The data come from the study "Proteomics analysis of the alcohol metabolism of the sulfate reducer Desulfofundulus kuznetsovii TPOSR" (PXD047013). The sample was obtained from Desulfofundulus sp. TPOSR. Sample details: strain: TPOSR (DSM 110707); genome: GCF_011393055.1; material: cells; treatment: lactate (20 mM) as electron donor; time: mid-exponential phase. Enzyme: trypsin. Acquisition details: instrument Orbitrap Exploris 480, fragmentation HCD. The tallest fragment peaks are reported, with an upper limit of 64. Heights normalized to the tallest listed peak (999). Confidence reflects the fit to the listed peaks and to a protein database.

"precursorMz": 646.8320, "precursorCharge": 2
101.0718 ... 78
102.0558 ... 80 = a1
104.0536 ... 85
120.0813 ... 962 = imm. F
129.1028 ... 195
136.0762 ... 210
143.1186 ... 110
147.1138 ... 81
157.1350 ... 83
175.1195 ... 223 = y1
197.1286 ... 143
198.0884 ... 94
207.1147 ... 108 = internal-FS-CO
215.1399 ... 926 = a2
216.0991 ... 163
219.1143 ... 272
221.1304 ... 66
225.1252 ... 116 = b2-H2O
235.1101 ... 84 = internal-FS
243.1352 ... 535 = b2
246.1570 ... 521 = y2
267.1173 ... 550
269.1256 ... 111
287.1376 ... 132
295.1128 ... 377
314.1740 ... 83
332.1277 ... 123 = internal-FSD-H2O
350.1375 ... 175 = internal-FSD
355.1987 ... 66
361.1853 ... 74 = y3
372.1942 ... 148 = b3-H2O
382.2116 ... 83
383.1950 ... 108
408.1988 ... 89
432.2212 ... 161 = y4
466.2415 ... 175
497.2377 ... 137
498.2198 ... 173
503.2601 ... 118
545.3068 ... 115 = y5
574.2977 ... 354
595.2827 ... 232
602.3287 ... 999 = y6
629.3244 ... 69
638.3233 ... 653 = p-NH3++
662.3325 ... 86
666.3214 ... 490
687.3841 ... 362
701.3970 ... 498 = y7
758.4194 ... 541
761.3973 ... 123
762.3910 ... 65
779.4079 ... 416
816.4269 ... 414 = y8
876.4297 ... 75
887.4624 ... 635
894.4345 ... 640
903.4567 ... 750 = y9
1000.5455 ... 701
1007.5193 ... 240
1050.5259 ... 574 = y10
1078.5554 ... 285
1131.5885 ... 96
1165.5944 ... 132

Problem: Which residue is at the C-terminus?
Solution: R (arginine).

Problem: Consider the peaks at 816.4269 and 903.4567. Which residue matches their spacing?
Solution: They sit 87.0298 apart, and that matches serine (S) (residue mass 87.0320).

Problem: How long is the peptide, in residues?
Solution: 12 residues in total.

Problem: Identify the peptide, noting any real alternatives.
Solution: ELFSDVGLADAR
Chance of being right: 99%

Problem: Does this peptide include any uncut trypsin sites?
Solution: It has none.

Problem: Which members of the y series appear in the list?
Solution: y1, y2, y3, y4, y5, y6, y7, y8, y9 and y10.

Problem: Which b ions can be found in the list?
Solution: b2.